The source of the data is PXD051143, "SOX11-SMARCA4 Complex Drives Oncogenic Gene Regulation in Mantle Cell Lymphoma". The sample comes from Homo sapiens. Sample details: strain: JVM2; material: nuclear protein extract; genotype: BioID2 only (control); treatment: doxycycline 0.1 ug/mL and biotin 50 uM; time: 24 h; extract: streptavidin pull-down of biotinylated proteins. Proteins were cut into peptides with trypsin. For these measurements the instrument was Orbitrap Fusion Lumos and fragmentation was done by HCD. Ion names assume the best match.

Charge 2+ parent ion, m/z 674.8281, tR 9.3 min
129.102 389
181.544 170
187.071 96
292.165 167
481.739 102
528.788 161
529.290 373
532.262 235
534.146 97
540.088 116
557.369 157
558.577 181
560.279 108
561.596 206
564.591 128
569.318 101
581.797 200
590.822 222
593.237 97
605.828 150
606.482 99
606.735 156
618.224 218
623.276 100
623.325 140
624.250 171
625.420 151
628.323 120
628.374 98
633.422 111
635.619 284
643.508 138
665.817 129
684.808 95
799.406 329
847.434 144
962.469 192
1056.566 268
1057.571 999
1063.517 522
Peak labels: y4 = 569.318, y6 +TE = 799.406, y7 +Y = 962.469, y7 2+ = 481.739, y8 +T = 1063.517, y8 2+ = 532.262, y9 2+ +V = 581.797, b2 +DA = 187.071, parent-H2O 2+ = 665.817
Best hit: DAVTYTEHAK[Carboxymethyl]R
Est. probability: 0.70
Measured neutral mass: 1347.642 Da